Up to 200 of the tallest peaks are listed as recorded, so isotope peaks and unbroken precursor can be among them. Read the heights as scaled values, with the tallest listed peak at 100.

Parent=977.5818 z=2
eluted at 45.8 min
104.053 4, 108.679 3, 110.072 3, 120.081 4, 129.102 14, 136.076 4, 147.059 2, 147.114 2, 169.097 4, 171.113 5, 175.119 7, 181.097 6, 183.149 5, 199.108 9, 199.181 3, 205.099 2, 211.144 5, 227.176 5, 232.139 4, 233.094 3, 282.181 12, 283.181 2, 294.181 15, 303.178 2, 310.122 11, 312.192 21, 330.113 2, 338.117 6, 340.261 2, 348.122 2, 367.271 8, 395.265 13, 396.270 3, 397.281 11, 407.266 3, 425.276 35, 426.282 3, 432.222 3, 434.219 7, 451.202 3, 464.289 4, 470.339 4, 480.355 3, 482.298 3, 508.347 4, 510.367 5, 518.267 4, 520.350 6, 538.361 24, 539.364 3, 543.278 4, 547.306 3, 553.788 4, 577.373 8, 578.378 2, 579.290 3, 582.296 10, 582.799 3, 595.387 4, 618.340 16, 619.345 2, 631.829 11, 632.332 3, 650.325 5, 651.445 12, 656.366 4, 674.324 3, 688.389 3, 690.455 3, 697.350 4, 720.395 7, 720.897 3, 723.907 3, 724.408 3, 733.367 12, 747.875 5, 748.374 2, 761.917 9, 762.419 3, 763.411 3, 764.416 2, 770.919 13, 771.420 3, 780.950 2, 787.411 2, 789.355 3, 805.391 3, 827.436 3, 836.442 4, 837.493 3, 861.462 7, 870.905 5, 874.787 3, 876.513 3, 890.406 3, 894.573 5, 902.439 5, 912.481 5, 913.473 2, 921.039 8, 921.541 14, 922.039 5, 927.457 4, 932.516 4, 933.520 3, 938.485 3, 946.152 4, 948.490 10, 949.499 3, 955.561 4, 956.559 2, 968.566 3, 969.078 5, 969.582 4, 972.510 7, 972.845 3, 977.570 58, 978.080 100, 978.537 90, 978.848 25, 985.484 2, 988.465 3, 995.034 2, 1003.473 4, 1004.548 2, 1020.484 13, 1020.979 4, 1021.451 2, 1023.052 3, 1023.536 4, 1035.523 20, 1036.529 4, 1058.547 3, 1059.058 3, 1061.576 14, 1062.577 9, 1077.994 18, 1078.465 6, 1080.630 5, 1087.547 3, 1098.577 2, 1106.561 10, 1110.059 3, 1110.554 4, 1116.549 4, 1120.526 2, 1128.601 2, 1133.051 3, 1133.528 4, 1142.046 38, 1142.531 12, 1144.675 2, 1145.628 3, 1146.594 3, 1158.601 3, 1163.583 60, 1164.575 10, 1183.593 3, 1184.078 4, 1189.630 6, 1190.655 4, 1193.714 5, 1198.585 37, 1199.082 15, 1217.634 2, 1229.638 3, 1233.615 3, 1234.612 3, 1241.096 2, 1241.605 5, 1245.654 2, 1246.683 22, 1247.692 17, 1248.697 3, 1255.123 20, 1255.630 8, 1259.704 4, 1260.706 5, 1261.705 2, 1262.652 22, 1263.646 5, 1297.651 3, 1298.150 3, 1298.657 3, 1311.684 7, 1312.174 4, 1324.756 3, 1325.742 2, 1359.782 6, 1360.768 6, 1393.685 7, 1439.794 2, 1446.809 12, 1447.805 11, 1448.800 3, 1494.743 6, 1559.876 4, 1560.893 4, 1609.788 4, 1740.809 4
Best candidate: IPALLSIGKGQLLAFAEGR
P(correct): 0.99
Modified residues: none | Chemical formula: C90H152N24O24 | Taxon: Akkermansia muciniphila | Measured neutral mass: 1953.149 Da | Order not shown by the fragments: G8-K9, Q11-L12, A16-E17
Fragment ions: immonium F at 120.081 | y1 at 175.119 | a2 at 183.149 | b2 at 211.144 | y2 at 232.139 | b3 at 282.181 | a4 at 367.271 | b4 at 395.265 | b4 iso1 at 396.270 | y4 at 432.222 | a5 at 480.355 | b5 at 508.347 | b6-H2O at 577.373 | b6-H2O iso1 at 578.378 | y5 at 579.290 | b6 at 595.387 | y6 at 650.325 | b7-H2O at 690.455 | y14^2+ at 723.907 | y14^2+ iso1 at 724.408 | y7 at 763.411 | y7 iso1 at 764.416 | y18^2+ at 921.039 | y18^2+ iso1 at 921.541 | y18^2+ iso2 at 922.039 | parent-H2O^2+ at 968.566 | parent-NH3^2+ at 969.078 | parent-NH3^2+ iso1 at 969.582 | y9 at 1004.548 | y10 at 1061.576 | y10 iso1 at 1062.577 | y12 at 1246.683 | y12 iso1 at 1247.692 | y12 iso2 at 1248.697 | y13 at 1359.782 | y14 at 1446.809 | y14 iso1 at 1447.805 | y14 iso2 at 1448.800 | y15 at 1559.876 | y15 iso1 at 1560.893

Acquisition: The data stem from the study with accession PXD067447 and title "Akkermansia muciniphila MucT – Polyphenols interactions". Derived from Akkermansia muciniphila ATCC BAA-835. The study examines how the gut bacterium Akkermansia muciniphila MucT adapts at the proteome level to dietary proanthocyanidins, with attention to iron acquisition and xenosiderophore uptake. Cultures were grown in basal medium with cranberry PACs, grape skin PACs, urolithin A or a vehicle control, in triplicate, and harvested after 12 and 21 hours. The sample: strain: MucT (ATCC BAA-835); material: cells; medium: basal medium; treatment: vehicle control; time: 12 h. Digestion: trypsin. MS instrument: Orbitrap Exploris 480 | fragmentation: HCD.